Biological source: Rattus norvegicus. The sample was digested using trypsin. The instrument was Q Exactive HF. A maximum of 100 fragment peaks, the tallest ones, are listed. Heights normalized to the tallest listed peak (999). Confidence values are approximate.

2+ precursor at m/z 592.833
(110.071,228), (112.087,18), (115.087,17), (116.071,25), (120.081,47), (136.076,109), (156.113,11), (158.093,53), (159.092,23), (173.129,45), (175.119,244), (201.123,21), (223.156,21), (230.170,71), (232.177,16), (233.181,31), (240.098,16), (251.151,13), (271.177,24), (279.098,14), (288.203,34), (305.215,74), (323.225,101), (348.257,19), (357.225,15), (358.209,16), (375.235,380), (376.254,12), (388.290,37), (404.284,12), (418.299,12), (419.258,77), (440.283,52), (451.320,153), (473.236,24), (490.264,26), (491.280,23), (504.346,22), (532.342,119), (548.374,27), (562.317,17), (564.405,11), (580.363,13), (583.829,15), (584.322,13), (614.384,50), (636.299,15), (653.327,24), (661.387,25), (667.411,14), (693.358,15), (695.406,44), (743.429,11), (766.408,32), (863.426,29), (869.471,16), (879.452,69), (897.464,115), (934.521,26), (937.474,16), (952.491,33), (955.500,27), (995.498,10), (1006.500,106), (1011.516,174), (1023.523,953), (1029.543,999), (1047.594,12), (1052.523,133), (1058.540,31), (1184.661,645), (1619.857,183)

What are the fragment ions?
- y1 +R, 175.12
- y2 +I, 288.20
- y3 +S, 375.24
- y4 +D, 490.26
- y5 +Y, 653.33
- y6 +L, 766.41
- b1 +(tmtpro)-N, 419.26
- b2 +L, 532.34
- b3 +Y, 695.41
- b5 +DS, 897.46
- y1-NH3, 158.09
- y2-NH3, 271.18
- y3-H2O, 357.23
- y3-NH3, 358.21
- y4-NH3, 473.24
- y5-NH3, 636.30
- b5-H2O, 879.45
- a2, 504.35
- a3, 667.41
- a5, 869.47
- parent-H2O^2+, 583.83
- parent-NH3^2+, 584.32
- parent, 1184.66
- immonium R-NH3, 112.09
- immonium Y, 136.08
- intact tag, 305.22

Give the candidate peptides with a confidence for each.
(tmtpro)-NLYDSIR
Conf.: confident

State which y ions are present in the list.
y1, y2, y3, y4, y5 and y6.

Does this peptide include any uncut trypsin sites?
Zero missed sites.

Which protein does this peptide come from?
Cytohesin-2 (Cyth2, P63035), residues 233 to 239 (not unique: other genes encoding it, 1).